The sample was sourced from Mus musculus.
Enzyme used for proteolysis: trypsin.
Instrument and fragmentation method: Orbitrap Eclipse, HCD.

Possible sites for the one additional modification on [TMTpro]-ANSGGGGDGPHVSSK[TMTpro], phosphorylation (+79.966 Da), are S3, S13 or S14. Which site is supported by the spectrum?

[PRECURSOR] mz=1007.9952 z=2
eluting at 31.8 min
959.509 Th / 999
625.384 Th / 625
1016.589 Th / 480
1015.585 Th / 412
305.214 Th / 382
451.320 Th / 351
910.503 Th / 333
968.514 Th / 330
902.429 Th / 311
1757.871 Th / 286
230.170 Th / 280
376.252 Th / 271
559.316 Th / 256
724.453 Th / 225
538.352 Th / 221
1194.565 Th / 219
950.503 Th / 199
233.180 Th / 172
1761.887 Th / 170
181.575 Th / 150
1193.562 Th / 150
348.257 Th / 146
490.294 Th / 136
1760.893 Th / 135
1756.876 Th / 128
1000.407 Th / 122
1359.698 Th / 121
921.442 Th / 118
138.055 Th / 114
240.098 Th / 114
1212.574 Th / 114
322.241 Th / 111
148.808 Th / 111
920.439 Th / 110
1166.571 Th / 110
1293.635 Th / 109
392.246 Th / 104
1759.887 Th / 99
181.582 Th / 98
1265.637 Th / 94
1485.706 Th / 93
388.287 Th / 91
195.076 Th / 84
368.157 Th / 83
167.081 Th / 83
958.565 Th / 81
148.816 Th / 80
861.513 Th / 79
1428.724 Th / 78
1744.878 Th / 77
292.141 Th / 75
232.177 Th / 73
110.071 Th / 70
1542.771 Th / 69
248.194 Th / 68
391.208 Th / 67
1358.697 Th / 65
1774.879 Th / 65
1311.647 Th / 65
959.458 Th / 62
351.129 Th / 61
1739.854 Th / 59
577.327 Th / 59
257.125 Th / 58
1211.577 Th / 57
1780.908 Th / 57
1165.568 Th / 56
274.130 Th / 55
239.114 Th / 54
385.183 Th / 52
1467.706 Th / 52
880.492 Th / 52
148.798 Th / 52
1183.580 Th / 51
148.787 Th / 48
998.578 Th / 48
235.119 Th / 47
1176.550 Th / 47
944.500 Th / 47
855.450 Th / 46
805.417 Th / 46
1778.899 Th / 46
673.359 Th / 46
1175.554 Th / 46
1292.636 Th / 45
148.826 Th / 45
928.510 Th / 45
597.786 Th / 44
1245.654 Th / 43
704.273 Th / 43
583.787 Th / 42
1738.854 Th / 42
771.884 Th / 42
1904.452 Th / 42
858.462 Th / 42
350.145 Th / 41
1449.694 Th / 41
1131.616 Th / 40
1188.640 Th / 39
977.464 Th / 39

site: S3 | peptide: [TMTpro]-ANS[Phospho]GGGGDGPHVSSK[TMTpro]. Supporting ion data: y3 at 625.384, y4 at 724.453 and y7 at 1015.585. Fit: S3, not S13. The observation of y3 at 625.384, y4 at 724.453 and y7 at 1015.585 is consistent with S3 and inconsistent with S14.

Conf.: 99%
Peak labels: 110.07 = Imm-H, 292.14 = int GPH, 305.21 = whole tag, 348.26 = a1, 376.25 = b1, 391.21 = int GPHV, 451.32 = y1, 490.29 = b2, 538.35 = y2, 559.32 = b3-H3PO4, 625.38 = y3, 673.36 = b5-H3PO4, 724.45 = y4, 861.51 = y5, 902.43 = b8-H3PO4, 958.57 = y6, 959.46 = b9-H3PO4, 1000.41 = b8, 1015.59 = y7, 1016.59 = y7 M+1, 1193.56 = b11-H3PO4, 1194.57 = b11-H3PO4 M+1, 1292.64 = b12-H3PO4, 1358.70 = y12